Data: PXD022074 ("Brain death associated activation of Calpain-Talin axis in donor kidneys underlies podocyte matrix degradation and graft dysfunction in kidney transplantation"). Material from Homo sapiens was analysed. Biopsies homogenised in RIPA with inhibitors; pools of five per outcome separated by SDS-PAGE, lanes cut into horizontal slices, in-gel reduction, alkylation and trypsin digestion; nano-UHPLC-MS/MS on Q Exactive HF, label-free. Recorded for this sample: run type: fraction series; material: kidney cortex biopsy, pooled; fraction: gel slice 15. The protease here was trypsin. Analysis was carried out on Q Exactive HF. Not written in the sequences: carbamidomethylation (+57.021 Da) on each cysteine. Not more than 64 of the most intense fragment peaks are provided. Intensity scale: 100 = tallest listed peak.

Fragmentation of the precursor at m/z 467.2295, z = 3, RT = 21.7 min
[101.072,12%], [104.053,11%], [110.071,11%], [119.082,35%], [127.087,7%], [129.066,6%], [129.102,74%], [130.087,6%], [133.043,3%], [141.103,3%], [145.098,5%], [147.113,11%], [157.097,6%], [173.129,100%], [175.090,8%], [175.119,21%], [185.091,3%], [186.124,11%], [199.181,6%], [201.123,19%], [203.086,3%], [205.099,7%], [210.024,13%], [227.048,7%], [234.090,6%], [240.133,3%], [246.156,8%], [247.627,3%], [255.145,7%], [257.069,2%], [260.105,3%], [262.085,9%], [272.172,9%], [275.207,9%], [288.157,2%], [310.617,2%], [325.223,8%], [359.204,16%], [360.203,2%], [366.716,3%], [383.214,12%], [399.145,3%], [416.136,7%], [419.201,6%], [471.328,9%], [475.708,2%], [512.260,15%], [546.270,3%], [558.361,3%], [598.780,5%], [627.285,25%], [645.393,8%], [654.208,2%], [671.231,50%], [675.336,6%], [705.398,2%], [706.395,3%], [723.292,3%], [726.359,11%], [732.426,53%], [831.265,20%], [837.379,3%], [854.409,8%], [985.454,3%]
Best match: GKQTMQVDEHAR [confident, 99%]
PTMs: none; Chemical formula: C56H94N20O20S; Calculated mass: 1398.6674 Da; Intensity explained: 23%; Bond coverage: 9 of 11; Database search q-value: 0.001; Measured neutral mass: 1398.667 Da; Order not fixed by the main ion series: G1-K2, Q3-T4
Annotated peaks: imm. Q = 101.072; imm. M = 104.053; imm. H = 110.071; y1 = 175.119; b2 = 186.124; y2 = 246.156; y4-H2O++ = 247.627; y3 = 383.214; y7-NH3++ = 419.201; y4 = 512.260; b5 = 546.270; y10-H2O++ = 598.780; y5 = 627.285; y6 = 726.359; y7-NH3 = 837.379; y7 = 854.409; y8 = 985.454